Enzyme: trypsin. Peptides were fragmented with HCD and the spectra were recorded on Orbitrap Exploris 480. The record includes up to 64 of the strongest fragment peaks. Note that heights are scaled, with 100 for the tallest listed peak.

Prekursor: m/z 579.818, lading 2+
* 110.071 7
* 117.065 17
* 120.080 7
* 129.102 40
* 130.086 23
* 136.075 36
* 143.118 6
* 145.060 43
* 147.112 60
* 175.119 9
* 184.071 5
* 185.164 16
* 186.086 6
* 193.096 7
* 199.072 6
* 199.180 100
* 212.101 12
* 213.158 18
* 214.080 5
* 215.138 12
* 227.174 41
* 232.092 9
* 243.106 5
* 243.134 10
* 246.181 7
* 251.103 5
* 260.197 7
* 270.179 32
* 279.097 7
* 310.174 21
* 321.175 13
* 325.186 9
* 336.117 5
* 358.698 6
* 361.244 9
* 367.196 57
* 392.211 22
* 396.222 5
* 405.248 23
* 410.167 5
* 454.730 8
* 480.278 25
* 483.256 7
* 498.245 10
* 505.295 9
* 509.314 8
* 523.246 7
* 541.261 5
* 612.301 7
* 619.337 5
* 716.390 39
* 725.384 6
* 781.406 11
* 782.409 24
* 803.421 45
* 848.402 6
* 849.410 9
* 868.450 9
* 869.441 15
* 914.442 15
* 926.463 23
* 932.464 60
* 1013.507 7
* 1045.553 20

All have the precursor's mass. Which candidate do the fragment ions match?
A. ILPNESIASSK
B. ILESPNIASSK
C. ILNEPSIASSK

B

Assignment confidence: high
Marked peaks:
ion	m/z
a2	199.180
y9	932.464
y1	147.112
y8	803.421
b2	227.174
y1-H2O	129.102
y7	716.390
y1-NH3	130.086
y4	392.211
y6++	310.174
y10	1045.553
y3	321.175
internal LE-CO	215.138
internal PN	212.101
internal LE	243.134
y5	505.295
internal PNI	325.186
internal PNIAS	483.256
y7++	358.698
internal PNIA	396.222
y6	619.337